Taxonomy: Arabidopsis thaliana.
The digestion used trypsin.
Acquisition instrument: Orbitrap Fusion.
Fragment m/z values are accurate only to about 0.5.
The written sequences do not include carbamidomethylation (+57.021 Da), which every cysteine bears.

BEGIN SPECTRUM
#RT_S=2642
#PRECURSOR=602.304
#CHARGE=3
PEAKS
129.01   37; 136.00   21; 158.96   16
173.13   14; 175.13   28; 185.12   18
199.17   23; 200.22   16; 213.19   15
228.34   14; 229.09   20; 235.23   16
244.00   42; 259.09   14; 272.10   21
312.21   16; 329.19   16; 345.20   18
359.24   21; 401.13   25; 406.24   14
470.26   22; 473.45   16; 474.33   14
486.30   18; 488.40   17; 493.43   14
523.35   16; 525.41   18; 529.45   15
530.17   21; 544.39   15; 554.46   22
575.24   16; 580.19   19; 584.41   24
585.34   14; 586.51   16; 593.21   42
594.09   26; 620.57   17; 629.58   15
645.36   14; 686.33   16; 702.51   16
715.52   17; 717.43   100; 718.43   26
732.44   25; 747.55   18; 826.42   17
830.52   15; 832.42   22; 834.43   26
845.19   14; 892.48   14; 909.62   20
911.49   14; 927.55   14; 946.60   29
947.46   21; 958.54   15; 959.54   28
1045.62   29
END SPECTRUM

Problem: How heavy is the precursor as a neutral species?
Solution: 1803.890 Da; that is (m/z − 1.00728) times 3.

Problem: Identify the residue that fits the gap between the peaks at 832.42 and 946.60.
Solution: Difference 114.18, in line with asparagine (N) (residue mass 114.04).

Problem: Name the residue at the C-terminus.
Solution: R = arginine.

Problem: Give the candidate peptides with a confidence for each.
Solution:
- ECEEVIVNDPFLGKR	99%

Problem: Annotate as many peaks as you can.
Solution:
| m/z | ion |
|---|---|
| 175.13 | y1 |
| 272.10 | b2-H2O |
| 359.24 | y6^2 |
| 401.13 | b3-H2O |
| 523.35 | y9^2 |
| 530.17 | b4-H2O |
| 580.19 | y10^2 |
| 584.41 | b10-H2O^2 |
| 593.21 | b10^2 |
| 629.58 | y11^2 |
| 717.43 | y6 |
| 718.43 | y6+i |
| 832.42 | y7 |
| 946.60 | y8 |
| 947.46 | y8+i |
| 1045.62 | y9 |

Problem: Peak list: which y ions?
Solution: y1, y6, y7, y8, y9, y10 and y11.

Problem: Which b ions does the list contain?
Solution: b10.